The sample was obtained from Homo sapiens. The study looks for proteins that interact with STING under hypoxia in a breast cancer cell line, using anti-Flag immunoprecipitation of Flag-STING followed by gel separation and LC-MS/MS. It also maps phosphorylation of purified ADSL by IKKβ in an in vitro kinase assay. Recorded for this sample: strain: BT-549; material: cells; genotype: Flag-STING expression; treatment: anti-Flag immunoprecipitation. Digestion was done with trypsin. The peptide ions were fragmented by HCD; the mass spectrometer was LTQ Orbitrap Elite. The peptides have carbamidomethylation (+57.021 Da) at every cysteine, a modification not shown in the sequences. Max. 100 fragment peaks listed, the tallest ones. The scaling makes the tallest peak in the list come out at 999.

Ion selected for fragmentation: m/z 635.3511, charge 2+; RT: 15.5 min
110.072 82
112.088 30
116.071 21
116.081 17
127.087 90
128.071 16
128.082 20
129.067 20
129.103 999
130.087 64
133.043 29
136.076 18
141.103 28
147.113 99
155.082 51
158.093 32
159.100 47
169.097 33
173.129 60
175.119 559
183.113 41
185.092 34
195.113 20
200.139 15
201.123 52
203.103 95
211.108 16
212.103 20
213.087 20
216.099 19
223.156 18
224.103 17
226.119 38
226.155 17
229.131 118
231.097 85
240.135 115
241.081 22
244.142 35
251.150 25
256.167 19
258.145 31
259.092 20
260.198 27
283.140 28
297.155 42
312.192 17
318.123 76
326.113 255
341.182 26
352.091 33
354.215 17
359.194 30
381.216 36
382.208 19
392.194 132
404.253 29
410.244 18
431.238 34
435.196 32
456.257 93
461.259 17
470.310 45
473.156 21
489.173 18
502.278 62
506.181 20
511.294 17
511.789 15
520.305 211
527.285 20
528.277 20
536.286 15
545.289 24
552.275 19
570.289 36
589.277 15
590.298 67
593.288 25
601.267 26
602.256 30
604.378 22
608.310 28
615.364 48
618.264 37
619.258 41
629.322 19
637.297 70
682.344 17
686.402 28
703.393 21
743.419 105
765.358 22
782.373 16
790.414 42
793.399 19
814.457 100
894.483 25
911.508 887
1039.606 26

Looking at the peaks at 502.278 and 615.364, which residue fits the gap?
The residue matching the gap of 113.086 is leucine or isoleucine (L/I), residue mass 113.084.

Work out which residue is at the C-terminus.
It is arginine (R).

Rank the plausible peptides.
1. TEKPAGAIAGAQR, almost certain, 99%

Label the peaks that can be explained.
y10 at 911.508, y1 at 175.119, y11(2+) at 520.305, y8 at 743.419, y9 at 814.457, a2 at 203.103, y10(2+) at 456.257, b2 at 231.097, y5 at 502.278, y6 at 615.364, int(PAGA) at 297.155, int(PAG) at 226.119, y4 at 431.238, y1-17 at 158.093, immonium R-17 at 112.088, b3 at 359.194, y7 at 686.402, b3-18 at 341.182, y11 at 1039.606, y10-17 at 894.483, b2-18 at 213.087, b5 at 527.285, int(AIA) at 256.167, int(PAGAI) at 410.244, int(KPAG) at 354.215, y11-17(2+) at 511.789

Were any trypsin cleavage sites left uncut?
There are none.

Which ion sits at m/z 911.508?
m/z 911.508 is y10: the last 10 residues (PAGAIAGAQR), charge 1+.